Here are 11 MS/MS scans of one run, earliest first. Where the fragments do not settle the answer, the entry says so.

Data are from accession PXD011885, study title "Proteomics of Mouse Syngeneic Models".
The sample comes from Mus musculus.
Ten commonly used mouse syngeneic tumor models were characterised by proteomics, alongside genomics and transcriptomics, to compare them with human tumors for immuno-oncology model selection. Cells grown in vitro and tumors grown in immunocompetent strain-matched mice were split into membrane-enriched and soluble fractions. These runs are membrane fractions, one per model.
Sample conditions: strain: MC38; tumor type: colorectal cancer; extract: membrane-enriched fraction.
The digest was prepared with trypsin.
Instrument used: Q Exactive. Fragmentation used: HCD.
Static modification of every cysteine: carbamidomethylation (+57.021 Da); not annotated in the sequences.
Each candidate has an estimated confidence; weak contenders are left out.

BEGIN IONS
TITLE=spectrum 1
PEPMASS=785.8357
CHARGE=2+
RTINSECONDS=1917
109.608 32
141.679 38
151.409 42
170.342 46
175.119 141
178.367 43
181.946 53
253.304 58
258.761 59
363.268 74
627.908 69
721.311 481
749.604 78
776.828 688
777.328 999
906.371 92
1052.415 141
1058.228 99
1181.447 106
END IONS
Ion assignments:
* 175.119 = y1
* 777.328 = y6
* 906.371 = y7
* 721.311 = y11(2+)
* 1052.415 = b8
* 1181.447 = b9
* 776.828 = precursor-H2O(2+)
Matches:
1) ESRYEEEEEQSR - confident, 99%

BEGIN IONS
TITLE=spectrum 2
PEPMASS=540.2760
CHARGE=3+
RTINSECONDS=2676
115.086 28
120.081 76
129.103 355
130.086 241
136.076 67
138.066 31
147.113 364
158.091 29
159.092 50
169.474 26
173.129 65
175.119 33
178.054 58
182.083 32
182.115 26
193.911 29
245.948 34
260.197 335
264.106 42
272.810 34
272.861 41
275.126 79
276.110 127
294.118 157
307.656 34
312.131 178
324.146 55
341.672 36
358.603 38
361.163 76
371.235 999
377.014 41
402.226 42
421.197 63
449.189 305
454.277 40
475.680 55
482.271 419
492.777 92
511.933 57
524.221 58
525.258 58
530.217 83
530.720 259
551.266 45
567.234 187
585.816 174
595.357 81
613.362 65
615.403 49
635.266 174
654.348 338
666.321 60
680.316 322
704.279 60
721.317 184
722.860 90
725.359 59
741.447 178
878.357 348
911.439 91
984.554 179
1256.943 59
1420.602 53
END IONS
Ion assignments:
* 147.113 = y1
* 260.197 = y2
* 371.235 = y6(2+)
* 984.554 = y9
* 492.777 = y9(2+)
* 585.816 = y10(2+)
* 654.348 = y11(2+)
* 312.131 = b3
* 449.189 = b4
* 635.266 = b5
* 878.357 = b8
* 680.316 = b12(2+)
* 129.103 = y1-H2O
* 130.086 = y1-NH3
* 294.118 = b3-H2O
* 421.197 = a4
* 275.126 = internal-HH
* 324.146 = internal-HW
* 482.271 = internal-VRPE
* 159.092 = W immonium
Matches:
1) SSHHWGADVRPELK - probable, 90%

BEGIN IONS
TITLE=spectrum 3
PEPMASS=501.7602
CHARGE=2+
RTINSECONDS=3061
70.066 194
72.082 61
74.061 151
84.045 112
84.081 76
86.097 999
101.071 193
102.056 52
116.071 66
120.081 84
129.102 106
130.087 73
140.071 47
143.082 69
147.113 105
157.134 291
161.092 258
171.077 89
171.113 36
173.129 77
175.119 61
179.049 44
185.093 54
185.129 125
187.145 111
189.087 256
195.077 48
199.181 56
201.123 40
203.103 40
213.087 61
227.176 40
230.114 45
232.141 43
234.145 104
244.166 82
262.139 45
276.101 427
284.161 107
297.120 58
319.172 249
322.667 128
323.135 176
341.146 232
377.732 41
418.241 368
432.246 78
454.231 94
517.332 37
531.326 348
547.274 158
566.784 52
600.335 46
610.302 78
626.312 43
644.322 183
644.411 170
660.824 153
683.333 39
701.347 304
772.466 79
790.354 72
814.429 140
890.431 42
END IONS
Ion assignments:
* 147.113 = y1
* 262.139 = y2
* 432.246 = y4
* 547.274 = y5
* 129.102 = y1-H2O
* 130.087 = y1-NH3
* 72.082 = V immonium
* 84.081 = K-NH3 immonium
* 86.097 = L/I immonium
Matches:
1) (+42.01)-DKAVDGLDK - likely, 80%

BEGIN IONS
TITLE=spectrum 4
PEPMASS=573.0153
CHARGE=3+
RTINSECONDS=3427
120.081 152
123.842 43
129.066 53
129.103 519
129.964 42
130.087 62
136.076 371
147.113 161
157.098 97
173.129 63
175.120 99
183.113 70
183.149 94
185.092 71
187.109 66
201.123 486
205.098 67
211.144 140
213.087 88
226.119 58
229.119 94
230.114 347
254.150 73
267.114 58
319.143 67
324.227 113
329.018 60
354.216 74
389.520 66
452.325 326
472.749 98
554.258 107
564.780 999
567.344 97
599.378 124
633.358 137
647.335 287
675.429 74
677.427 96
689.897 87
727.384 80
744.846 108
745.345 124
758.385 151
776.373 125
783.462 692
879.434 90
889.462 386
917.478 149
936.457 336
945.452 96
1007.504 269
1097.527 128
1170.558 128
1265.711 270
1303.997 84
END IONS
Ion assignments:
* 147.113 = y1
* 599.378 = y5
* 783.462 = y7
* 1265.711 = y11
* 633.358 = y11(2+)
* 689.897 = y12(2+)
* 452.325 = b4
* 129.103 = y1-H2O
* 130.087 = y1-NH3
* 567.344 = precursor-NH3(3+)
* 324.227 = internal-PII
* 354.216 = internal-PQK
Matches:
1) KPIIPQKEPSPLLEK - probable, 90%

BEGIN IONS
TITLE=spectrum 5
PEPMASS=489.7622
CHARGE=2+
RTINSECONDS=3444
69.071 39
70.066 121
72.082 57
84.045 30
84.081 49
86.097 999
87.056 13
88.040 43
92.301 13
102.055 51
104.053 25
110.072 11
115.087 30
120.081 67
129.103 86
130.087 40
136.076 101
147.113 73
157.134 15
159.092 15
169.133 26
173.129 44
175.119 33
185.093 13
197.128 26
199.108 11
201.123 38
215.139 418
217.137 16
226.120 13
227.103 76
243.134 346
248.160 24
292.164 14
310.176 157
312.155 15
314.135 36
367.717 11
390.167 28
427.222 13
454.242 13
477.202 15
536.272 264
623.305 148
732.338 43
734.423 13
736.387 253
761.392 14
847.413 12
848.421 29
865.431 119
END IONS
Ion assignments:
* 147.113 = y1
* 310.176 = y2
* 536.272 = y4
* 623.305 = y5
* 312.155 = y5(2+)
* 736.387 = y6
* 865.431 = y7
* 243.134 = b2
* 129.103 = y1-H2O
* 130.087 = y1-NH3
* 292.164 = y2-H2O
* 847.413 = y7-H2O
* 215.139 = a2
* 173.129 = internal-IS-CO
* 185.093 = internal-SP
* 199.108 = internal-PE-CO
* 201.123 = internal-IS
* 227.103 = internal-PE
* 314.135 = internal-SPE
* 390.167 = internal-PEY
* 427.222 = internal-EISP
* 477.202 = internal-SPEY
* 70.066 = P immonium
* 84.045 = E-H2O immonium
* 84.081 = K-NH3 immonium
* 86.097 = L/I immonium
* 102.055 = E immonium
* 136.076 = Y immonium
Matches:
1) IEISPEYK - confident, 99%

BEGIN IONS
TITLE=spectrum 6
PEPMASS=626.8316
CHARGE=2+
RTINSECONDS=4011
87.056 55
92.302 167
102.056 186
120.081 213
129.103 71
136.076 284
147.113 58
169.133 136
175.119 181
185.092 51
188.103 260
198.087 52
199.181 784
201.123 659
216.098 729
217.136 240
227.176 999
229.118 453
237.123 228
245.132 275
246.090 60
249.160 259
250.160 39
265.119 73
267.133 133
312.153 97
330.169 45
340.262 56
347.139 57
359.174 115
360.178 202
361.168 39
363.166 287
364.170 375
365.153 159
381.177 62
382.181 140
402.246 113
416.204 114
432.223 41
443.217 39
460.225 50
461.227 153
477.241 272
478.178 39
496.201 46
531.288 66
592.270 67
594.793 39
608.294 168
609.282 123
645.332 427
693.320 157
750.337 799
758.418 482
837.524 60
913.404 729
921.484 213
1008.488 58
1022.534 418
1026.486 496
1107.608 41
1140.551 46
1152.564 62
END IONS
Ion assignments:
* 175.119 = y1
* 477.241 = y5
* 592.270 = y6
* 693.320 = y7
* 750.337 = y8
* 913.404 = y9
* 1026.486 = y10
* 227.176 = b2
* 340.262 = b3
* 758.418 = b7-H2O
* 199.181 = a2
* 136.076 = Y immonium
Matches:
1) ILLYGTDGSGTR - confident, 99%

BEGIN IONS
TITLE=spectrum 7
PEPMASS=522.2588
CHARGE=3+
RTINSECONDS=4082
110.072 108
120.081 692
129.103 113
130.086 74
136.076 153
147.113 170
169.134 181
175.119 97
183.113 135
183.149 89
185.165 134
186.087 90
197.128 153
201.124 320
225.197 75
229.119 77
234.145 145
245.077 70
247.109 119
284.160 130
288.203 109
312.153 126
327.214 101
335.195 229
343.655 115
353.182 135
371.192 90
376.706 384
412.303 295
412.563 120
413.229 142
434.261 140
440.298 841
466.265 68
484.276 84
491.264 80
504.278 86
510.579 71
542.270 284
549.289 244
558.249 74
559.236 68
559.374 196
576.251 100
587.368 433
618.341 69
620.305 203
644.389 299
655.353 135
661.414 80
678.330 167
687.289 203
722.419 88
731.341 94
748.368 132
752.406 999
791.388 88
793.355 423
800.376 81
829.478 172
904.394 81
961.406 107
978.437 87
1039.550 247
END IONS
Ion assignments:
* 147.113 = y1
* 491.264 = y4
* 620.305 = y5
* 748.368 = y6
* 576.251 = b4
* 129.103 = y1-H2O
* 130.086 = y1-NH3
* 731.341 = y6-NH3
* 558.249 = b4-H2O
* 559.236 = b4-NH3
* 687.289 = b5-NH3
* 343.655 = b5-H2O(2+)
* 800.376 = b6-NH3
* 353.182 = internal-LQE-H2O
* 371.192 = internal-LQE
* 110.072 = H immonium
* 120.081 = F immonium
* 136.076 = Y immonium
Matches:
1) QYFHQLQEMNVK - probable, 90%
Probable second peptide in the scan: RIGIFGQDEDVTSK/3 at m/z 522.27, with y2 234.145, b3 327.214, y3 335.195, y4 434.261, b4 440.298, y5 549.289, b5 587.368, b6 644.389, y6 678.330, y7 793.355, y9 978.437

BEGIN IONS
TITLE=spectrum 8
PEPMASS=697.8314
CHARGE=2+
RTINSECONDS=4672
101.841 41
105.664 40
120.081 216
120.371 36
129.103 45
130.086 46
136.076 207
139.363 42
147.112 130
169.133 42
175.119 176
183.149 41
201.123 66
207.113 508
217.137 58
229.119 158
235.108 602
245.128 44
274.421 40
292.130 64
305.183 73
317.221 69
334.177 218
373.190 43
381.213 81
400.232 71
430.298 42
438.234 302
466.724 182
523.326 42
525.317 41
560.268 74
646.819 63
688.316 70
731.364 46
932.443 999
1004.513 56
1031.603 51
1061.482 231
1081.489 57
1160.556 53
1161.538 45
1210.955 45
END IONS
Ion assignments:
* 175.119 = y1
* 400.232 = y3
* 688.316 = y5
* 932.443 = y7
* 466.724 = y7(2+)
* 1061.482 = y8
* 1160.556 = y9
* 235.108 = b2
* 334.177 = b3
* 560.268 = b5
* 207.113 = a2
* 201.123 = internal-VE-CO
* 229.119 = internal-VE
* 245.128 = internal-PF
* 373.190 = internal-PFQ
* 120.081 = F immonium
Matches:
1) SFVEPFQCPQR - confident, 99%

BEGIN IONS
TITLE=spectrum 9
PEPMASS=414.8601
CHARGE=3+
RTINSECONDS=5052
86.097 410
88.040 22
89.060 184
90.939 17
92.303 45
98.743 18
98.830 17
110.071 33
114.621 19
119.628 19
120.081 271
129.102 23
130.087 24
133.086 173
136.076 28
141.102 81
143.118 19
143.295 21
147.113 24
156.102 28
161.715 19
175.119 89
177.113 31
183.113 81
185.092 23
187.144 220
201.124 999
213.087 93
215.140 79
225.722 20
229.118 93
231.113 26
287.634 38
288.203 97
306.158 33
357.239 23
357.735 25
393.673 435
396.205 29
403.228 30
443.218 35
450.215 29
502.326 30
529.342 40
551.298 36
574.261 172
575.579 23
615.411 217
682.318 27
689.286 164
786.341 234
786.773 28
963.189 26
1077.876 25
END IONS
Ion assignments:
* 175.119 = y1
* 306.158 = y2
* 443.218 = y3
* 574.261 = y4
* 287.634 = y4(2+)
* 689.286 = y5
* 786.341 = y6
* 393.673 = y6(2+)
* 450.215 = y7(2+)
* 229.118 = b2
* 88.040 = a1
* 201.124 = a2
* 185.092 = internal-PD-CO
* 213.087 = internal-PD
* 86.097 = L/I immonium
* 110.071 = H immonium
Matches:
1) DLDLPDMHMR - confident, 99%

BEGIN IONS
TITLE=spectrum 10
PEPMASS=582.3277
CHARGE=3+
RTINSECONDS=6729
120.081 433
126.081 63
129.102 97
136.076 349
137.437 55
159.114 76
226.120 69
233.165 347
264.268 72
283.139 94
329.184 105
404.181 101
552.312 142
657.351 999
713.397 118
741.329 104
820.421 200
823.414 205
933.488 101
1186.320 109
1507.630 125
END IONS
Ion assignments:
* 657.351 = y6
* 329.184 = y6(2+)
* 820.421 = y7
* 933.488 = y8
* 713.397 = b7
* 129.102 = y1-H2O
* 233.165 = a2
* 226.120 = internal-PQ
* 283.139 = internal-PGQ
* 552.312 = internal-PGQGLV
* 120.081 = F immonium
* 136.076 = Y immonium
Matches:
1) FLPGQGLVLYPQIGDK - probable, 90%

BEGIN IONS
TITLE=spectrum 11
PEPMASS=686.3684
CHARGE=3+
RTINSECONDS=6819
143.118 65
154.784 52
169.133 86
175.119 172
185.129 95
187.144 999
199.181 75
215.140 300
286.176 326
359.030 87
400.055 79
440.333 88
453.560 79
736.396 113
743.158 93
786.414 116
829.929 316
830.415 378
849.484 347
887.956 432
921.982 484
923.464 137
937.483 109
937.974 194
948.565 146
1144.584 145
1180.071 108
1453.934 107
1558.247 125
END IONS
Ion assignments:
* 175.119 = y1
* 736.396 = y6
* 849.484 = y7
* 948.565 = y8
* 786.414 = y13(2+)
* 829.929 = y14(2+)
* 921.982 = y16(2+)
* 215.140 = b2
* 286.176 = b3
* 187.144 = a2
* 185.129 = internal-LA
Matches:
1) TLALSLEDEHVLYGDIIR - probable, 90%